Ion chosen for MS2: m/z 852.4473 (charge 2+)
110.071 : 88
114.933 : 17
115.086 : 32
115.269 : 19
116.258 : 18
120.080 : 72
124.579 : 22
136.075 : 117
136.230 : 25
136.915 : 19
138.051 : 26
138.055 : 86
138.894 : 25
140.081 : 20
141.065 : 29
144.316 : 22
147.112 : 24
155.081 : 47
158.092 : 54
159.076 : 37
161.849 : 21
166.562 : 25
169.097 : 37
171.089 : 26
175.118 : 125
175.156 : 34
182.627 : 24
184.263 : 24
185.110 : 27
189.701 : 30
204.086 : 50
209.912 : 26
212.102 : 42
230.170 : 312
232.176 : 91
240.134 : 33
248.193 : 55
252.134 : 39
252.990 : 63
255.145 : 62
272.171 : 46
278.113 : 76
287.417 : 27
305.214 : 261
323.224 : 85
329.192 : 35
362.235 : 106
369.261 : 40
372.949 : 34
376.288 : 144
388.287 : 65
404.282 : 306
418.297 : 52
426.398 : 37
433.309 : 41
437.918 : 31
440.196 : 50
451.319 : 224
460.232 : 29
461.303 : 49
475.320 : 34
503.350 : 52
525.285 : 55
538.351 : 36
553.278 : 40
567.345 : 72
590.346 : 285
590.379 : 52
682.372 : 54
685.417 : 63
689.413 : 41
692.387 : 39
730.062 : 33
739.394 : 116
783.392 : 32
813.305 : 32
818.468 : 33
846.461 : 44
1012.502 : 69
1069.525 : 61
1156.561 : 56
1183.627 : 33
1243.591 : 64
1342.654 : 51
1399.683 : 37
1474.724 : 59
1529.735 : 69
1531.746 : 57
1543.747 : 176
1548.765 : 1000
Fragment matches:
175.118,y1 +R
272.171,y2 +P
329.192,y3 +G
460.232,y4 +M
1012.502,y10
1069.525,y11 +G
1156.561,y12 +S
1243.591,y13 +S
1342.654,y14 +V
362.235,b1 +[+304.2071]-G
461.303,b2 +V
692.387,b5 +SSG
846.461,b7 +PG
158.092,y1-17
255.145,y2-17
433.309,a2
818.468,a7
305.214,whole tag
Assignment: [+304.2071]-GVSSGPGPMGLMGPR (90%)
Theoretical neutral mass: 1702.8819 Da
Explained intensity: 19%
Protein match: Collagen alpha-2(I) chain (Col1a2, Q01149)
Location: 91-105
Precursor neutral mass: 1702.880 Da
Order not shown by the fragments: P6-G7, P8-L11

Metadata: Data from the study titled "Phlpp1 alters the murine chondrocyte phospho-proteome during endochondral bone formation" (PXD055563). Sample species: Mus musculus. Recorded for this sample: material: chondrocytes; extract: total protein (unenriched); fraction: 10. Cleavage enzyme: trypsin. MS/MS acquired on Orbitrap Fusion Lumos.